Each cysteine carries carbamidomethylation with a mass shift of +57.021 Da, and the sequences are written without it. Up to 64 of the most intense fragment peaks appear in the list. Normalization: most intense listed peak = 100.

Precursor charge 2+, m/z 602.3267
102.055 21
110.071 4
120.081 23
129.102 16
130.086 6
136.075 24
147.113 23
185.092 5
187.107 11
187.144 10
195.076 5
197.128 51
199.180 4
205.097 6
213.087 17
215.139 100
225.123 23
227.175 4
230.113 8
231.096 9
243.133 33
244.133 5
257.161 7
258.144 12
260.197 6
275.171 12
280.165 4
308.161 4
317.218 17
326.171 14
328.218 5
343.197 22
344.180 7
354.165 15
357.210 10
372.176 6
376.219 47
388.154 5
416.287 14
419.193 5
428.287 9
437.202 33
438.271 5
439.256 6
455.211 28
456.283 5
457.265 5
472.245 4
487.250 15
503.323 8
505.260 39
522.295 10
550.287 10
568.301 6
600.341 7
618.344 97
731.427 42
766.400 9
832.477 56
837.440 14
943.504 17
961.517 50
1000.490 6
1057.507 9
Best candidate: ELETILETQK
Confidence in the match: 0.99
Competing matches: none found
Molecular formula: C52H90N12O20
Precursor mass error: -0.5 ppm
Intensity explained: 66%
Bond coverage: 8 of 9
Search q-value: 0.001
What each peak is:
215.139  a2
618.344  y5
832.477  y7
961.517  y8
376.219  y3
731.427  y6
505.260  y4
243.133  b2
455.211  b4-H2O
147.113  y1
225.123  b2-H2O
102.055  a1
943.504  y8-H2O
213.087  internal ET-H2O
129.102  y1-H2O
487.250  y4-H2O
354.165  b3-H2O
258.144  y2-NH3
275.171  y2
357.210  y6-H2O^2+
231.096  internal ET
230.113  internal TQ
257.161  y2-H2O
344.180  a3
568.301  b5-H2O
130.086  y1-NH3
372.176  b3
457.265  internal LETI
227.175  internal IL
199.180  internal IL-CO

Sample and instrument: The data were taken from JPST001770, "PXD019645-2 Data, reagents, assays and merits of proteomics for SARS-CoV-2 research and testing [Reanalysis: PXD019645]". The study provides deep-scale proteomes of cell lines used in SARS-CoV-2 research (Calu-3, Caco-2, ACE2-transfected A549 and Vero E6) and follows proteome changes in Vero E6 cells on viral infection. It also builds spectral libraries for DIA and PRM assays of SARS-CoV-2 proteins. The digestion used trypsin. The data come from Orbitrap Fusion Lumos.